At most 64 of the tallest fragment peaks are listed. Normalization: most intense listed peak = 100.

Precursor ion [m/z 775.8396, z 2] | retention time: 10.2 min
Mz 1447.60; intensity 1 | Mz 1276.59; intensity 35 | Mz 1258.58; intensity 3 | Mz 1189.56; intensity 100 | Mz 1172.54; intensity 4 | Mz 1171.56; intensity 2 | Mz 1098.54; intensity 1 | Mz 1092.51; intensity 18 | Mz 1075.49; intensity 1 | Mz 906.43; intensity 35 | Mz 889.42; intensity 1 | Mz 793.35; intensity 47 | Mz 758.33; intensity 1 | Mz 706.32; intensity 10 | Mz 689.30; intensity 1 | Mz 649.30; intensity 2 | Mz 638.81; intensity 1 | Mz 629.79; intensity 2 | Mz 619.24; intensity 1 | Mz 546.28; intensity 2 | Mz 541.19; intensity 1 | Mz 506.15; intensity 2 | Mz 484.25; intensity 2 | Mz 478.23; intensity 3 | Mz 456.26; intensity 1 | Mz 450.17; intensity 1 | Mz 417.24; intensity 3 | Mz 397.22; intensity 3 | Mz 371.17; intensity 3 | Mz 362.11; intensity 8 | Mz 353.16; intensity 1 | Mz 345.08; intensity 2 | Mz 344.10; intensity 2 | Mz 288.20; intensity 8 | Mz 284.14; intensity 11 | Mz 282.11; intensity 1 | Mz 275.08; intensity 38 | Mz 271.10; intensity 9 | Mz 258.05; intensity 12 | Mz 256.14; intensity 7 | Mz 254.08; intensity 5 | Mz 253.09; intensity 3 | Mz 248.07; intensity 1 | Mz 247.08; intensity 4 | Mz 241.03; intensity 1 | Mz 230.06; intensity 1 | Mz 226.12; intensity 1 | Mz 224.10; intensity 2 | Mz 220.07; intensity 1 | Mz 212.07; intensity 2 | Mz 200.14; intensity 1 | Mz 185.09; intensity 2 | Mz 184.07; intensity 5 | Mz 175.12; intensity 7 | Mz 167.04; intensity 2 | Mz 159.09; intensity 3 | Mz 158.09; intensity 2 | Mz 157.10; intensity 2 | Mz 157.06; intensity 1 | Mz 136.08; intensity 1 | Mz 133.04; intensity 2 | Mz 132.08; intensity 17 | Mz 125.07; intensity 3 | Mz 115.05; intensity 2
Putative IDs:
1) NC[Carbamidomethyl]SPWLSC[Carbamidomethyl]EELR (confidence 99%)
Calculated monoisotopic mass: 1549.6653 Da | Mass error: -0.5 ppm | Bond coverage: 10 of 11 | Measured neutral mass: 1549.665 Da
Fragment annotation:
  133.04 Imm-C(cam)
  157.10 SP-CO internal
  158.09 y1-NH3
  159.09 Imm-W
  175.12 y1
  185.09 SP internal
  220.07 C[Carbamidomethyl]S-CO internal
  230.06 C[Carbamidomethyl]S-H2O internal
  247.08 a2
  248.07 C[Carbamidomethyl]S internal
  256.14 PW-CO internal
  258.05 b2-NH3
  275.08 b2
  284.14 PW internal
  288.20 y2
  344.10 b3-H2O
  345.08 b3-NH3
  353.16 SPW-H2O internal
  362.11 b3
  371.17 SPW internal
  397.22 PWL internal
  417.24 y3
  484.25 SPWL internal
  546.28 y4
  629.79 y10-H2O 2+
  638.81 y10 2+
  689.30 y5-NH3
  706.32 y5
  758.33 b6
  793.35 y6
  906.43 y7
  1075.49 y8-NH3
  1092.51 y8
  1171.56 y9-H2O
  1172.54 y9-NH3
  1189.56 y9
  1258.58 y10-H2O
  1276.59 y10

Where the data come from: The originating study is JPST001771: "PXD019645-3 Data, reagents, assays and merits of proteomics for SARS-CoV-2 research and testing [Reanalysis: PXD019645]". Sample details: material: cells. Digestion: trypsin. Analysis was carried out on Orbitrap Fusion Lumos.